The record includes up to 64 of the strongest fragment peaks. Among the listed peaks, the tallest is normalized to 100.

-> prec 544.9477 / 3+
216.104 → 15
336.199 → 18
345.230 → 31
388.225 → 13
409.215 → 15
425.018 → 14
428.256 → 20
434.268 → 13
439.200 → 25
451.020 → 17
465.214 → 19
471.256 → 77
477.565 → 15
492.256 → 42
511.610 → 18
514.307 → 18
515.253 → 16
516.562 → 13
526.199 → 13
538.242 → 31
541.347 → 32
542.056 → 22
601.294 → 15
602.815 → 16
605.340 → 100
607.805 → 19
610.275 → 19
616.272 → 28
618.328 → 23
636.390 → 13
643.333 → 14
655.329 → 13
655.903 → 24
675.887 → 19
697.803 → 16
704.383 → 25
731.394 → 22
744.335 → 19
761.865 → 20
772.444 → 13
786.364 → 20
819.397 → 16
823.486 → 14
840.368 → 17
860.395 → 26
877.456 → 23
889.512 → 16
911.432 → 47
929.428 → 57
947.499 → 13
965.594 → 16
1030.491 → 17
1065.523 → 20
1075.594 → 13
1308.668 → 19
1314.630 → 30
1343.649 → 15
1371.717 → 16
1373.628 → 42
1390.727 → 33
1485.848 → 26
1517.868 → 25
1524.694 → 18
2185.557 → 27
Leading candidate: ELWEKN(deam)GAVIM(ox)AVR
Chance of being right: 0.95
Also possible: none found
PTMs: deamidation on N6 and oxidation on M11
Molecular formula: C72H117N19O22S
Explained intensity: 28%
Bonds covered: 9 of 13
Source protein: Peroxiredoxin-like 2A (PRXL2A, Q9BRX8)
Taxon: Homo sapiens
Order not shown by the fragments: E1-L2, N6-G7, A12-R14
Labelled peaks: 345.230 is y3, 492.256 is y4, 605.340 is y5, 388.225 is y7^2, 947.499 is y9, 1075.594 is y10, 602.815 is y11^2, 1390.727 is y12, 929.428 is b8, 465.214 is b8^2, 428.256 is y4-64, 840.368 is b7-18, 911.432 is b8-18

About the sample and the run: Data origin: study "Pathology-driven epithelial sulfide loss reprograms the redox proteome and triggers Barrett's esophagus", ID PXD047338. Organism(s): Homo sapiens. Sample conditions: material: esophageal biopsy. Proteins were cut into peptides with trypsin. Spectrometer: timsTOF Pro 2.